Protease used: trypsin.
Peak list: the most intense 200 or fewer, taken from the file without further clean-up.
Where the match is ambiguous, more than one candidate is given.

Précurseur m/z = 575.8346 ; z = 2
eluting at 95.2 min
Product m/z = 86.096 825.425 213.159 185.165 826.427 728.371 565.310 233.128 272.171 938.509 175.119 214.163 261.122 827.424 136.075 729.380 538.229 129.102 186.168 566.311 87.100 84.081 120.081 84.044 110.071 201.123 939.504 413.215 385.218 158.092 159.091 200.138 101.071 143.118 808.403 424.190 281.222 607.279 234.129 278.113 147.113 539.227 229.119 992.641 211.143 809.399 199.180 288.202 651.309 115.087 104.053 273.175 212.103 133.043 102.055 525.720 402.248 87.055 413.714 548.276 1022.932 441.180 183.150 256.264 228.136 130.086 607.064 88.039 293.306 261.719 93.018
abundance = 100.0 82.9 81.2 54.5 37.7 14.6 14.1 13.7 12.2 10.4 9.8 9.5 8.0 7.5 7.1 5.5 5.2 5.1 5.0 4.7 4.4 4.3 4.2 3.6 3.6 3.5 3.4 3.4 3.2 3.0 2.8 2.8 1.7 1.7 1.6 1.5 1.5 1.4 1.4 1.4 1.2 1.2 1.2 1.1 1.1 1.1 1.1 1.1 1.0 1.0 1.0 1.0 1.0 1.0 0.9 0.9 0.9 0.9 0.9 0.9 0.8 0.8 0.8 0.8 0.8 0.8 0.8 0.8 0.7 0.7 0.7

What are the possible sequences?
#1 VLIPYYNIR (prob. 99%)

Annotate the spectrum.
175.119 (y1+), 288.202 (y2+), 402.248 (y3+), 565.310 (y4+), 728.371 (y5+), 825.425 (y6+), 413.215 (y6++), 938.509 (y7+), 213.159 (b2+), 158.092 (y1-NH3+), 385.218 (y3-NH3+), 808.403 (y6-NH3+), 185.165 (a2+), 183.150 (internal IP-CO), 200.138 (internal NI-CO), 211.143 (internal IP), 228.136 (internal NI), 233.128 (internal PY-CO), 261.122 (internal PY), 278.113 (internal YN), 441.180 (internal YYN), 538.229 (internal PYYN), 651.309 (internal PYYNI), 86.096 (imm(L/I)), 87.055 (imm(N)), 136.075 (imm(Y)), 87.100 (imm(L/I) M+1), 186.168 (a2+ M+1), 214.163 (b2+ M+1), 234.129 (internal PY-CO M+1), 413.714 (y6++ M+1), 566.311 (y4+ M+1), 729.380 (y5+ M+1), 809.399 (y6-NH3+ M+1), 826.427 (y6+ M+1), 827.424 (y6+ M+2)

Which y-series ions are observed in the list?
y1, y2, y3, y4, y5, y6 and y7.

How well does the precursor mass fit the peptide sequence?
The calculated m/z is 575.8346, so the error is 0.0 ppm.

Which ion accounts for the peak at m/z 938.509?
The peak at m/z 938.509 is the ion y7+, which here means the last 7 residues (IPYYNIR), charge 1+.

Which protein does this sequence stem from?
cytochrome-c oxidase (ccoN, A0AAC8MZB3, Helicobacter pylori), residues 440 to 448 (other genes whose proteins hold it: 13).